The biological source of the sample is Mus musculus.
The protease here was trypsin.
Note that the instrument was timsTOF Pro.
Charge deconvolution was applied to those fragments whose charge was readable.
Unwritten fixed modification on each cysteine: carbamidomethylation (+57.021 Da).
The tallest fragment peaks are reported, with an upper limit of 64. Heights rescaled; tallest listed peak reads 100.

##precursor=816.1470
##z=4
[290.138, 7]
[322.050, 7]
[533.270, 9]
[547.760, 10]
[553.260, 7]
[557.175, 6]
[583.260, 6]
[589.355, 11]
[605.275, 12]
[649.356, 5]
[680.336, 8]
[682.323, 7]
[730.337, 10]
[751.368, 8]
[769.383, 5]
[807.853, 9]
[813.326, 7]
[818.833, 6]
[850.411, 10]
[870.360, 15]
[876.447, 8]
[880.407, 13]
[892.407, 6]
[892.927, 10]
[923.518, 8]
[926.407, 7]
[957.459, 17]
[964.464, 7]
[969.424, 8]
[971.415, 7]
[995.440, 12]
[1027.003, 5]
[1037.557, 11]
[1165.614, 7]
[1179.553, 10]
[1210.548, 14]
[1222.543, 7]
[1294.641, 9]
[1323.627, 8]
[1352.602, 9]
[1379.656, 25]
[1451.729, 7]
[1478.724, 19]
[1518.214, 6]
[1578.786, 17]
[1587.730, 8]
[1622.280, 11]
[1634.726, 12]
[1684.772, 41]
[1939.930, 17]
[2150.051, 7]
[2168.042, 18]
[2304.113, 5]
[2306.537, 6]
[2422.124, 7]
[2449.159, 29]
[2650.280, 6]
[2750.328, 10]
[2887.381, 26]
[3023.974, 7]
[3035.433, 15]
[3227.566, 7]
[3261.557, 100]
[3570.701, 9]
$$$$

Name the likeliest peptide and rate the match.
VQFHTCAIHDLGVVFGKEDLDEAFKDDR
ID confidence: firm, 99%
Runners-up: none in contention

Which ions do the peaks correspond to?
533.270 y4, 547.760 b9^2+, 605.275 b10^2+, 680.336 y5, 751.368 y6, 880.407 y7, 957.459 b8, 995.440 y8, 1027.003 y18^2+, 1352.602 y11, 1379.656 b12, 1478.724 b13, 1684.772 y14, 1939.930 y17, 2150.051 y19-18, 2168.042 y19, 2750.328 y24, 2887.381 y25, 3261.557 precursor